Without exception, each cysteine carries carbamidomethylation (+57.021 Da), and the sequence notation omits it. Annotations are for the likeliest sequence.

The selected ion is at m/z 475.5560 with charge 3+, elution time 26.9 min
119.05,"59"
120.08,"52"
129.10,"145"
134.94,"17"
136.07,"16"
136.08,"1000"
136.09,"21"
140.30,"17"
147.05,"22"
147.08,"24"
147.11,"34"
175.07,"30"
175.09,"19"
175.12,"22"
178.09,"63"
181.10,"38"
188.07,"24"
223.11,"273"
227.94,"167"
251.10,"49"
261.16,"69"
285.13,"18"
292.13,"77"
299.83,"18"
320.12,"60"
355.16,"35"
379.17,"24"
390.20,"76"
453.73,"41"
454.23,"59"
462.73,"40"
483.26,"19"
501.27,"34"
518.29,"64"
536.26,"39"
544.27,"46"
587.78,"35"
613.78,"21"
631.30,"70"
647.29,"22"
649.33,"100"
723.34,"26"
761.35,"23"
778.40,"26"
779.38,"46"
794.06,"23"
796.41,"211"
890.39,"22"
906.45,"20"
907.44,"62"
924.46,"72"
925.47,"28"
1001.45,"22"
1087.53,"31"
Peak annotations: 147.11 y1 +K, 261.16 y2 +N, 390.20 y3 +E, 518.29 y4 +K, 649.33 y5 +M, 796.41 y6 +F, 924.46 y7 +Q, 462.73 y7^2, 1087.53 y8 +Y, 544.27 y8^2, 587.78 y9^2 +S, 631.30 y10^2 +S, 251.10 b2 +YS, 129.10 y1-H2O, 501.27 y4-NH3, 779.38 y6-NH3, 906.45 y7-H2O, 907.44 y7-NH3, 453.73 y7-H2O^2, 454.23 y7-NH3^2, 320.12 b3-H2O, 223.11 a2, 147.08 SS-CO internal, 175.07 SS internal, 292.13 YQ internal, 120.08 immonium F, 136.08 immonium Y
Top hit: YSSYQFMKENK, 0.99
Chemical formula: C64H93N15O20S
Theoretical neutral mass: 1423.6442 Da
Intensity explained: 77%
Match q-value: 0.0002
Precursor neutral mass: 1423.646 Da
Residues whose order the peaks leave open: none

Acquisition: The study covers Mus musculus and Heterocephalus glaber. Conditions of this sample: extract: in-gel tryptic digest. The protease used was trypsin. Spectra from Orbitrap Exploris 480, fragmentation method HCD.